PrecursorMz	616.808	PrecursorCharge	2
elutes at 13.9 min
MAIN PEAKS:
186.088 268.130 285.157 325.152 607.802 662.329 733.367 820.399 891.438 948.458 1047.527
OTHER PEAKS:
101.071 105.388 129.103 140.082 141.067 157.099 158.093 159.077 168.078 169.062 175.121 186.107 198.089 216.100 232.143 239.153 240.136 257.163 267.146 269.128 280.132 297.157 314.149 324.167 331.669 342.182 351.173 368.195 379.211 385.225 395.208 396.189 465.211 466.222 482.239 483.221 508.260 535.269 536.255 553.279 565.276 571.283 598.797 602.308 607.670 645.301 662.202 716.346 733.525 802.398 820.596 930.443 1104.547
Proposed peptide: QGVGASAPGEFGR
Estimated confidence: 0.99
PTMs: none | Elemental formula: C52H81N17O18 | Monoisotopic mass: 1231.5945 Da | Matched intensity: 89% | Bonds covered: 12 of 12 | Taxon: Acididesulfobacillus acetoxydans | Measured neutral mass: 1231.601 Da
Annotation: 101.071: a1 | 129.103: internal GV-CO | 141.067: internal AS-H2O | 157.099: internal GV | 158.093: a2 | 159.077: internal AS | 168.078: b2-H2O | 169.062: b2-NH3 | 175.121: y1 | 186.088: b2 | 198.089: internal GAS-H2O | 216.100: internal GAS | 232.143: y2 | 257.163: a3 | 267.146: b3-H2O | 268.130: b3-NH3 | 285.157: b3 | 324.167: b4-H2O | 325.152: b4-NH3 | 331.669: y6(2+) | 342.182: b4 | 379.211: y3 | 395.208: b5-H2O | 396.189: b5-NH3 | 466.222: y10-NH3(2+) | 482.239: b6-H2O | 483.221: b6-NH3 | 508.260: y4 | 553.279: b7-H2O | 565.276: y5 | 571.283: b7 | 607.802: parent-H2O(2+) | 645.301: y6-NH3 | 662.329: y6 | 716.346: y7-NH3 | 733.367: y7 | 820.399: y8 | 891.438: y9 | 930.443: y10-H2O | 948.458: y10 | 1047.527: y11 | 1104.547: y12

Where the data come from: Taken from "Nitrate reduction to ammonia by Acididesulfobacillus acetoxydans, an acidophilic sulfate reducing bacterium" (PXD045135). Species of origin: Acididesulfobacillus acetoxydans. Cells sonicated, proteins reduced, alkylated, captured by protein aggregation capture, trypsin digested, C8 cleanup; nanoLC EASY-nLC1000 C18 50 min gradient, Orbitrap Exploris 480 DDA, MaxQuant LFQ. Sample conditions: strain: DSM 29876; material: cells; medium: anoxic basal medium with glycerol and yeast extract; time: mid-exponential phase; treatment: nitrate as electron acceptor (20 mM nitrate). The peptides come from proteins digested with trypsin. Instrument = Orbitrap Exploris 480; fragmentation = HCD.